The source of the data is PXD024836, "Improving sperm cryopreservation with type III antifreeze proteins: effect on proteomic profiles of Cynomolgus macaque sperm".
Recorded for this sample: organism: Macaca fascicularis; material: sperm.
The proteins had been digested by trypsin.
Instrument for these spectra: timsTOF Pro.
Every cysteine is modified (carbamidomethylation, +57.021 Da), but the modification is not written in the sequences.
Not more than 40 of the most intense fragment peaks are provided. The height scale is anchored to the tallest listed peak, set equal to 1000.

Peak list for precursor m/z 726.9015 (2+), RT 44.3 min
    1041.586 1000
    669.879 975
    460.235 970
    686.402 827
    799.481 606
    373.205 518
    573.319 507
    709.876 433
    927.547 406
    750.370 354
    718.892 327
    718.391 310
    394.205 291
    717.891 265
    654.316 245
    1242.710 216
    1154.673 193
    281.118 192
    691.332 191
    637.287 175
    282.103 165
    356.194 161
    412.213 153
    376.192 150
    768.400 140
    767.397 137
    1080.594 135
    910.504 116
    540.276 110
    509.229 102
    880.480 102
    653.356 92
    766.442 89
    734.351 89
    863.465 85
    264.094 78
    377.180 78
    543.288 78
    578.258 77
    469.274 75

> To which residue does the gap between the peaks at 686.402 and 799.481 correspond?
Observed difference: 113.079. Matching residue: leucine or isoleucine (L/I). Residue mass: 113.084.

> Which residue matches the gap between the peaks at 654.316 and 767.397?
With a residue mass of 113.084, leucine or isoleucine (L/I) matches the gap of 113.081.

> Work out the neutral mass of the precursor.
Neutral mass = 2 × (m/z − 1.00728) = 1451.788 Da.

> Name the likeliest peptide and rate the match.
NPSINQILLSPEK (prob. 0.99)

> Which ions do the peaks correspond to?
- 373.21: y3 +PEK
- 460.24: y4 +S
- 573.32: y5 +L
- 686.40: y6 +L
- 799.48: y7 +I
- 927.55: y8 +Q
- 1041.59: y9 +N
- 1154.67: y10 +I
- 669.88: y12++ +PS
- 412.21: b4
- 654.32: b6 +NQ
- 767.40: b7 +I
- 880.48: b8 +L
- 1080.59: b10 +LS
- 281.12: b3-H2O
- 282.10: b3-NH3
- 394.21: b4-H2O
- 509.23: b5-NH3
- 637.29: b6-NH3
- 750.37: b7-NH3
- 717.89: parent-H2O++
- 718.39: parent-NH3++
- 469.27: INQI internal
- 540.28: PSINQ internal
- 653.36: PSINQI internal
- 718.89: parent-NH3++ isotope

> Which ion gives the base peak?
The identity of the m/z 1041.586 peak is y9: the last 9 residues (NQILLSPEK), charge 1+.

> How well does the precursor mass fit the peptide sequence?
The calculated m/z comes out at 726.9065, for an error of -6.8 ppm.

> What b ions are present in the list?
b4, b6, b7, b8 and b10.

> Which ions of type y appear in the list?
y3, y4, y5, y6, y7, y8, y9, y10 and y12.